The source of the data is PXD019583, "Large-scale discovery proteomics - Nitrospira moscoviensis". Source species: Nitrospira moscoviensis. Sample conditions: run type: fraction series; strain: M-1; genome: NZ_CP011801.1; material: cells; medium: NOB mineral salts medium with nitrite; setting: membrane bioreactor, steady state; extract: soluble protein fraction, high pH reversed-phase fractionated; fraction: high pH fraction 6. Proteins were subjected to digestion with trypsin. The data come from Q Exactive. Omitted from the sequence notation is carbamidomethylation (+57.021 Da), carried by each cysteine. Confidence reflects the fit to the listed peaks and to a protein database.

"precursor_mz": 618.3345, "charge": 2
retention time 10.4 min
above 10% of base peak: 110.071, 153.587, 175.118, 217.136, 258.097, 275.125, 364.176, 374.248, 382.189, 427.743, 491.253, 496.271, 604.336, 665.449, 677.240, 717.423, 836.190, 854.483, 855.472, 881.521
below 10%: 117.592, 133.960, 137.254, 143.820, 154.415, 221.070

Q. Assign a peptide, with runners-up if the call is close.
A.
1. MLHHLTEAKR [0.99]

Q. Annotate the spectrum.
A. 175.12 [y1+ +R] | 374.25 [y3+ +AK] | 604.34 [y5+ +TE] | 717.42 [y6+ +L] | 854.48 [y7+ +H] | 427.74 [y7++] | 496.27 [y8++ +H] | 382.19 [b3+ +MLH] | 364.18 [b3-H2O+] | 217.14 [a2+] | 275.13 [int HH] | 110.07 [immonium H]

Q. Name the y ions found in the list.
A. y1, y3, y5, y6, y7 and y8.

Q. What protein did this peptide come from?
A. Uncharacterized protein (NITMOv2_4591, A0A0K2GJ39), residues 514 to 523.

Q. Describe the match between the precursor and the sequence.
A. The calculated m/z is 618.3375, so the error is -4.9 ppm.